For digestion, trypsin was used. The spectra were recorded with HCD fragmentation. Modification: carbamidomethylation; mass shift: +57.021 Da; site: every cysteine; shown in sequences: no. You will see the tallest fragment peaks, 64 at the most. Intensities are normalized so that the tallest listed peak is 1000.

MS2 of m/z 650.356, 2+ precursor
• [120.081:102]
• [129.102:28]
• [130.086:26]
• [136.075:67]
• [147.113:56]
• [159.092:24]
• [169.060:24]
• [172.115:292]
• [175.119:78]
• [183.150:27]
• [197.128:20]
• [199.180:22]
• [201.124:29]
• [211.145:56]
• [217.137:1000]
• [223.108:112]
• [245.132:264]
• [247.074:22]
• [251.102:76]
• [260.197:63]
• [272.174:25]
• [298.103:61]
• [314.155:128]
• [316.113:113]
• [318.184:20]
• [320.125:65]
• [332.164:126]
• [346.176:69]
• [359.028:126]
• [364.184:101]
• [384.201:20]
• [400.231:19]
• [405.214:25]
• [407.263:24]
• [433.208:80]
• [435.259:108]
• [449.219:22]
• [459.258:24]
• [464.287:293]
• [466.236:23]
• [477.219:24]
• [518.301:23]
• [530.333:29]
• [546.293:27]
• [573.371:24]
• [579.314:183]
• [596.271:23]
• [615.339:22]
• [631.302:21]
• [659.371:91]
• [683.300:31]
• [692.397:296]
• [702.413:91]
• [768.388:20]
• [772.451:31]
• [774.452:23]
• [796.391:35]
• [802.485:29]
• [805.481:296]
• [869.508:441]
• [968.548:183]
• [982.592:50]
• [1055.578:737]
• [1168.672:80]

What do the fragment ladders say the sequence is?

The 2+ precursor ion, m/z 650.356, has neutral mass 1298.697 Da.

y ladder as read from the C-terminus, with water plus a proton (19.018) as the base:
y1 147.113: +128.095 = K
y2 260.197: +113.084 = L/I
y3 407.263: +147.066 = F
y4 464.287: +57.024 = G
y5 579.314: +115.027 = perhaps D
y6 692.397: +113.083 = L/I
y7 805.481: +113.084 = L/I
y8 968.548: +163.067 = Y
y9 1055.578: +87.030 = S
y10 1168.672: +113.094 = L/I
The last y ion falls 131.03 short of MH+, which corresponds to M

b ladder (N-terminus first), start = proton (1.007):
b2 245.132: +244.125 = a gap that may be F + P, or L/I + M (this step gives no order)
b3 332.164: +87.032 = S

The steps fix MLSYLL{115.027}GFLK, where a mass stands for residues that they leave open. Leu and Ile weigh the same, so both are written L.

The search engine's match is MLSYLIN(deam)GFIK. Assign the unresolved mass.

115.027: N(deam), 115.027 by calculation
Calculated mass 1298.694 Da; observed 1298.697 Da.

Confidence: almost certain
Matched peaks:
120.08,immonium F
129.10,y1-H2O
130.09,y1-NH3
136.08,immonium Y
147.11,y1
201.12,int(LS)
217.14,a2
223.11,int(SY-CO)
245.13,b2
251.10,int(SY)
260.20,y2
314.16,b3-H2O
318.18,int(GFI)
320.13,int(N(deam)GF)
332.16,b3
346.18,int(LSY-H2O)
364.18,int(LSY)
407.26,y3
433.21,int(IN(deam)GF)
464.29,y4
477.22,b4-H2O
579.31,y5
692.40,y6
805.48,y7
968.55,y8
1055.58,y9
1168.67,y10